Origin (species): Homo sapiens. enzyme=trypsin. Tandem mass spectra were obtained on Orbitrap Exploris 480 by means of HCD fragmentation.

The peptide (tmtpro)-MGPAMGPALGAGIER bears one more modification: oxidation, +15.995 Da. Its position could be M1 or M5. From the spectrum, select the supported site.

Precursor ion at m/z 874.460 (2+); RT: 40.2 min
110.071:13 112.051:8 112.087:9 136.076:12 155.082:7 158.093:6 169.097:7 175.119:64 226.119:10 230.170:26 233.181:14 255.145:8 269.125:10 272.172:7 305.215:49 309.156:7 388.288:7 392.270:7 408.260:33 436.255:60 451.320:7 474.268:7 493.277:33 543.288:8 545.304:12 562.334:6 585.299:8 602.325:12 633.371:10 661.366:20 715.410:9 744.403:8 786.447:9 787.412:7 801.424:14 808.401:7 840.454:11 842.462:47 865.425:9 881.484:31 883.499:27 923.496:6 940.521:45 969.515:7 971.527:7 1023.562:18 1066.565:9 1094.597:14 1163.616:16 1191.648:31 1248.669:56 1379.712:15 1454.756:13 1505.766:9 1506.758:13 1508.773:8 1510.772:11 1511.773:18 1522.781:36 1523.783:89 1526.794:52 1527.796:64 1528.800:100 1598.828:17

b1 at 436.255, b2 at 493.277 and b4 at 661.366 will fit M5 but will not fit M1. The position is M5, as in (tmtpro)-MGPAM(ox)GPALGAGIER.

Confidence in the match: near certain
Fragment ions: y1 at 175.119 | y4 at 474.268 | y5 at 545.304 | y6 at 602.325 | y7 at 715.410 | y8 at 786.447 | y9 at 883.499 | y10 at 940.521 | b1 at 436.255 | b2 at 493.277 | b4 at 661.366 | b5 at 808.401 | b6 at 865.425 | y1-NH3 at 158.093 | y6-NH3 at 585.299 | y10-NH3 at 923.496 | y11-CH4SO at 1023.562 | y12-CH4SO at 1094.597 | y13-CH4SO at 1191.648 | y14-CH4SO at 1248.669 | b5-CH4SO at 744.403 | b6-CH4SO at 801.424 | b8-CH4SO at 969.515 | a1 at 408.260 | a3 at 562.334 | a4 at 633.371 | precursor-CH4SO^2 at 842.462 | internal GPA at 226.119 | Imm-R-NH3 at 112.087 | cleaved tag at 305.215